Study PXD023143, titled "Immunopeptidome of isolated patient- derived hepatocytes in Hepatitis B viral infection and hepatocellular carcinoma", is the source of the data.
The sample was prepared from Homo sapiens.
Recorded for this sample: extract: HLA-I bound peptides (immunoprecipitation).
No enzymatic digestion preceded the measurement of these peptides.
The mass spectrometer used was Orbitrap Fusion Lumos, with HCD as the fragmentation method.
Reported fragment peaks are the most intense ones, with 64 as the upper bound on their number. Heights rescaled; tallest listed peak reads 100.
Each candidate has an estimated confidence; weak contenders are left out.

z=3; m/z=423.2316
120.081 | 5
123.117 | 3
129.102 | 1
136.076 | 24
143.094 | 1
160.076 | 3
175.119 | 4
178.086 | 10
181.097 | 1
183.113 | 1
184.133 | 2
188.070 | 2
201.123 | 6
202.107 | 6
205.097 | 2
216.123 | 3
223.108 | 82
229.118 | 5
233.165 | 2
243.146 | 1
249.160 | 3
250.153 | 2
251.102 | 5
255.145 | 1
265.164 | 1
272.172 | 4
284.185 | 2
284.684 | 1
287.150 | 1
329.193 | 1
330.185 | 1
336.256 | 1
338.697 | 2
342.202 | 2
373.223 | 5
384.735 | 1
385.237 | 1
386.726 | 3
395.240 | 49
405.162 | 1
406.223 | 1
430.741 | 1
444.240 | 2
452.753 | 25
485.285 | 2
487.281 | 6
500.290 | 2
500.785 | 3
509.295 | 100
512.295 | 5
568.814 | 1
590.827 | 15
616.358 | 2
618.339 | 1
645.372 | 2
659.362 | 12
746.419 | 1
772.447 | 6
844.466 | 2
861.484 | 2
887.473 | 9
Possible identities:
1. SYLDLFRTPR, probability 0.99
PTMs: none
Elemental formula: C58H90N16O16
Intensity explained: 84%
Protein match: Solute carrier family 22 member 7 (SLC22A7, Q9Y694)
Protein positions: 333-342
Species: Homo sapiens
Stretches of unproven order: none
Peak annotations: {"y8²⁺": 509.30, "a2": 223.11, "y6²⁺": 395.24, "y7²⁺": 452.75, "imm. Y": 136.08, "y9²⁺": 590.83, "y5-NH3": 659.36, "y7-NH3": 887.47, "y6-NH3": 772.45, "LD-CO internal": 201.12, "b2": 251.10, "y3": 373.22, "y4-NH3": 512.30, "LD internal": 229.12, "imm. F": 120.08, "y2": 272.17, "y1": 175.12, "y8-NH3²⁺": 500.79, "y6-NH3²⁺": 386.73, "y5²⁺": 338.70, "y8-H2O²⁺": 500.29, "y7-NH3²⁺": 444.24, "LDL internal": 342.20, "y2-NH3": 255.15, "y4²⁺": 265.16, "y5-NH3²⁺": 330.19}